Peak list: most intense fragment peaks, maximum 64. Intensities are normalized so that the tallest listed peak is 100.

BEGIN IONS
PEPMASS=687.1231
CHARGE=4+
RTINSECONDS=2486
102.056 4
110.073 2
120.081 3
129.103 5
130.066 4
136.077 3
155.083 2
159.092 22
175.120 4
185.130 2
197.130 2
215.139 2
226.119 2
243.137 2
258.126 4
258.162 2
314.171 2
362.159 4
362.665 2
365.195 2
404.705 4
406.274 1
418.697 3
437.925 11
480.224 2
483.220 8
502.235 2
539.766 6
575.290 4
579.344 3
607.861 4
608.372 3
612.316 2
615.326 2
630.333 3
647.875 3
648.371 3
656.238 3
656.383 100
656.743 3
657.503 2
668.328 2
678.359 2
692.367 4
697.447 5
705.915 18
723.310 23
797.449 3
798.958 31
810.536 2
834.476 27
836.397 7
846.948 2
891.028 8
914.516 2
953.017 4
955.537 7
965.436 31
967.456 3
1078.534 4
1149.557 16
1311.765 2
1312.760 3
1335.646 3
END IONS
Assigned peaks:
ion	m/z
imm. E	102.056
imm. H	110.073
imm. F	120.081
PG internal	155.083
imm. W	159.092
y(1)	175.120
IA internal	185.130
VP internal	197.130
IE-CO internal	215.139
PGA internal	226.119
IE internal	243.137
AW internal	258.126
EIA internal	314.171
b(7)++	362.159
b(4)	365.195
b(8)++	418.697
y(12)+++	437.925
b(5)	480.224
b(9)++	483.220
PGAFE internal	502.235
b(10)++	539.766
b(11)++	575.290
y(10)++	579.344
y(11)++	607.861
y(12)-NH3++	647.875
y(12)-NH3++ isotope	648.371
y(12)++	656.383
b(12)++	668.328
y(6)	697.447
y(13)++	705.915
b(7)	723.310
y(14)++	798.958
y(7)	810.536
y(15)++	834.476
b(8)	836.397
y(16)++	891.028
y(17)++	955.537
b(9)	965.436
b(10)	1078.534
b(11)	1149.557
y(12)	1311.765
y(12) isotope	1312.760
b(12)	1335.646
Likeliest peptide: HGVADQDIEIAWVPGAFEIPVVARR (99%)
Precursor error: +8.5 ppm
Intensity explained: 87%
Bond coverage: 14 of 24

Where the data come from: The sample analysed here came from Desulfofundulus sp. TPOSR. Sample details: strain: TPOSR (DSM 110707); genome: GCF_011393055.1; material: cells; treatment: lactate (20 mM) as electron donor; time: mid-exponential phase. The peptides come from proteins digested with trypsin. The instrument in this experiment was Orbitrap Exploris 480; ions were fragmented by HCD.